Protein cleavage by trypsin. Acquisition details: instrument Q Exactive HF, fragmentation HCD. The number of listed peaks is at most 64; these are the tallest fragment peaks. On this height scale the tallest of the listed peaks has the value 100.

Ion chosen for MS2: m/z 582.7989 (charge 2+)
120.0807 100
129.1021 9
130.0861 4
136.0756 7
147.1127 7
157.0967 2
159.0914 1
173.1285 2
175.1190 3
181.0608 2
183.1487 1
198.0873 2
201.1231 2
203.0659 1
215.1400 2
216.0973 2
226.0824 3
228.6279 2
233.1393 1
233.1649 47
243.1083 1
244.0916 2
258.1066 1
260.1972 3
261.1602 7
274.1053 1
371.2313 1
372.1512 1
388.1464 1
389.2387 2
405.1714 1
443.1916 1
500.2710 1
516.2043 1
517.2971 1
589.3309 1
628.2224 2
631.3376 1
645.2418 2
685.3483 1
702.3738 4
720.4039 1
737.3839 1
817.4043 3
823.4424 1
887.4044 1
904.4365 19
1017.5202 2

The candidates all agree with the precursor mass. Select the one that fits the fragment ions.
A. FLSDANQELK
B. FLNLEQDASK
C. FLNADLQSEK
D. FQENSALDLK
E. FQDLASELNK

A. Matches among the b and y ions: 10 for A, 4 for B, 4 for C, 4 for D and 4 for E.

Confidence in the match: 99%
Annotation:
* 147.1127 = y1+
* 260.1972 = y2+
* 389.2387 = y3+
* 517.2971 = y4+
* 631.3376 = y5+
* 702.3738 = y6+
* 817.4043 = y7+
* 904.4365 = y8+
* 1017.5202 = y9+
* 261.1602 = b2+
* 129.1021 = y1-H2O+
* 130.0861 = y1-NH3+
* 371.2313 = y3-H2O+
* 500.2710 = y4-NH3+
* 685.3483 = y6-NH3+
* 233.1649 = a2+
* 173.1285 = internal LS-CO
* 201.1231 = internal LS
* 203.0659 = internal SD
* 243.1083 = internal NQ
* 258.1066 = internal QE
* 274.1053 = internal SDA
* 372.1512 = internal NQE
* 388.1464 = internal SDAN
* 443.1916 = internal ANQE
* 120.0807 = immonium F